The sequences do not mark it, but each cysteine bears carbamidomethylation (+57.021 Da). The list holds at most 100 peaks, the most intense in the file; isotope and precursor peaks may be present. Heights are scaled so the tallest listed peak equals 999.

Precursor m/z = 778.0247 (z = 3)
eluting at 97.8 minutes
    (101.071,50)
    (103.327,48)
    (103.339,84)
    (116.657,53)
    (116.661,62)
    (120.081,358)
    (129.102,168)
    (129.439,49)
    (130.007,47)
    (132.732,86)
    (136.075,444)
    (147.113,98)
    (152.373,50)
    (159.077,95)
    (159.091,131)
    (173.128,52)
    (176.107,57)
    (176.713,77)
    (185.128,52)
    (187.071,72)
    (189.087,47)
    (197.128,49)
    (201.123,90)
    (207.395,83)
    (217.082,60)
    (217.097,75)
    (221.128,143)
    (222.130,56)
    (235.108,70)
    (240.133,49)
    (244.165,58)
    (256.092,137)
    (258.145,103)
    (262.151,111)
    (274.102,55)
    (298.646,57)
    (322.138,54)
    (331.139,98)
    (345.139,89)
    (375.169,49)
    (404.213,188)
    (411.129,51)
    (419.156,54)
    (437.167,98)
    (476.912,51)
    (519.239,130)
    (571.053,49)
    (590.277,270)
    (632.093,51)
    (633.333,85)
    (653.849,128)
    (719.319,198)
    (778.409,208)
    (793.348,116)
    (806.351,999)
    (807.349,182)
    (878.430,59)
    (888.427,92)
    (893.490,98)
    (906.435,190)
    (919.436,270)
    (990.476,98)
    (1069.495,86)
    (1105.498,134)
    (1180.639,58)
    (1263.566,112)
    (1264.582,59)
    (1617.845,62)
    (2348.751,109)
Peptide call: WGSLYDALYGTDAISEEGGAEK (almost certain)
Modifications: none | Share of listed intensity explained: 61% | Bonds covered: 12 of 21 | Measured neutral mass: 2331.052 Da
Peak annotations: 129.102 -> y(1)-H2O, 136.075 -> Imm-Y, 147.113 -> y(1), 159.077 -> internal GT, 159.091 -> Imm-W, 173.128 -> internal SL-CO, 185.128 -> internal AL, 187.071 -> internal DA, 189.087 -> internal TD-CO, 201.123 -> internal SL, 217.082 -> internal TD, 256.092 -> internal GTD-H2O, 258.145 -> y(2)-H2O, 274.102 -> internal GTD, 322.138 -> internal YGT, 331.139 -> b(3), 345.139 -> internal GTDA, 404.213 -> y(4), 437.167 -> internal YGTD, 590.277 -> y(6), 719.319 -> y(7), 793.348 -> b(7), 806.351 -> y(8), 807.349 -> y(8) 13C, 888.427 -> b(8)-H2O, 906.435 -> b(8), 919.436 -> y(9), 990.476 -> y(10), 1069.495 -> b(9), 1105.498 -> y(11), 1263.566 -> y(13)

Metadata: Proteolysis was carried out with trypsin. Acquisition was done on Q Exactive HF.